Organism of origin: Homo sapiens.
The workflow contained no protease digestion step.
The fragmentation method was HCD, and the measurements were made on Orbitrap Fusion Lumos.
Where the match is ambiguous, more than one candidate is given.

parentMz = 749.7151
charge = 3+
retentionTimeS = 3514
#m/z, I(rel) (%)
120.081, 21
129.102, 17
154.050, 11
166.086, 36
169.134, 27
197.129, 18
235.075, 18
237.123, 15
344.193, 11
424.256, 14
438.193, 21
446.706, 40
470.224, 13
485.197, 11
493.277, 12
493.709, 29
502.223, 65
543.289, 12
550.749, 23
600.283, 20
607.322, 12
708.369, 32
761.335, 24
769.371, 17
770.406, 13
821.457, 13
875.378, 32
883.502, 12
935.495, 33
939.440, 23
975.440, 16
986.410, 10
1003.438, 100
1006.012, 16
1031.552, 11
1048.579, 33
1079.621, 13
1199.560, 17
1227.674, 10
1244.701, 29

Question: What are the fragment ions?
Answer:
166.09	y(1)
237.12	y(2)
493.28	y(4)
607.32	y(5)
708.37	y(6)
821.46	y(7)
935.50	y(8)
1048.58	y(9)
1244.70	y(11)
235.08	b(2)
761.34	b(7)
875.38	b(8)
438.19	b(8)^2+
1003.44	b(9)
502.22	b(9)^2+
550.75	b(10)^2+
1199.56	b(11)
600.28	b(11)^2+
1006.01	b(18)^2+
1031.55	y(9)-NH3
1227.67	y(11)-NH3
939.44	b(9)-CH4SO
986.41	b(9)-NH3
493.71	b(9)-NH3^2+
975.44	a(9)
169.13	internal PV-CO
197.13	internal PV
344.19	internal TNK
424.26	internal PVLN
120.08	Imm-F

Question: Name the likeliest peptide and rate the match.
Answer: SM(+15.99)ANRGQNQPVLNITNKQAF
How sure: almost certain
Other contenders: none close

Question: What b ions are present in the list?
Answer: b2, b7, b8, b9, b10, b11 and b18.

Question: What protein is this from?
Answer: Carbamoyl-phosphate synthase [ammonia], mitochondrial (CPS1, P31327), residues 312 to 331.

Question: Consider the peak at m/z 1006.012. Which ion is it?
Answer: Assignment for m/z 1006.012: b(18)^2+, i.e. the first 18 residues (SMANRGQNQPVLNITNKQ), charge 2+.

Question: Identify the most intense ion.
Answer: mz=1003.438; ion=b(9); description=the first 9 residues (SMANRGQNQ), charge 1+